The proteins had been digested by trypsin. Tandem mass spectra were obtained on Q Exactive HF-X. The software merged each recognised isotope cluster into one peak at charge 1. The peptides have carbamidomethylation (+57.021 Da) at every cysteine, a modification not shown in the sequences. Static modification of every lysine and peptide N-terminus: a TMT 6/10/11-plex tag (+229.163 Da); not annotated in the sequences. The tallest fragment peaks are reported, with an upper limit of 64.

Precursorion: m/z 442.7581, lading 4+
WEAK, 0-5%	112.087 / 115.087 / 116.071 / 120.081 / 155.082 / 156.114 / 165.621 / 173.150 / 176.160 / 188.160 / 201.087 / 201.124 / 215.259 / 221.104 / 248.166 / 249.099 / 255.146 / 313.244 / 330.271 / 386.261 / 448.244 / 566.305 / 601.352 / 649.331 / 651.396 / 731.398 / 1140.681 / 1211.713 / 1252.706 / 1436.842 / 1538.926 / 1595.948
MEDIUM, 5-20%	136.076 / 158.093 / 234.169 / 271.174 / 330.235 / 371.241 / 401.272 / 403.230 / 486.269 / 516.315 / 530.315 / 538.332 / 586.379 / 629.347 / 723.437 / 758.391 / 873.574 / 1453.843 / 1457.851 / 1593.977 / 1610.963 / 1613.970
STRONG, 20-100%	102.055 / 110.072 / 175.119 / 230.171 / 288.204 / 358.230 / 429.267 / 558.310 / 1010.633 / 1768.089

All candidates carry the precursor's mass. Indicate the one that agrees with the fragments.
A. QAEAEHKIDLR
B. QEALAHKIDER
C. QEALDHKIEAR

Answer: A

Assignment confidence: confident, 99%
Peaks accounted for:
102.055  imm E
110.072  imm H
112.087  imm R-NH3
158.093  y1-NH3+
175.119  y1+
201.087  internal AE
230.171  whole tag
271.174  y2-NH3+
288.204  y2+
330.235  a1+
358.230  b1+
401.272  a2+
403.230  y3+
429.267  b2+
516.315  y4+
530.315  a3+
558.310  b3+
586.379  internal KID
601.352  a4+
629.347  b4+
723.437  internal HKID
758.391  b5+
873.574  y5+
1010.633  y6+
1252.706  b7+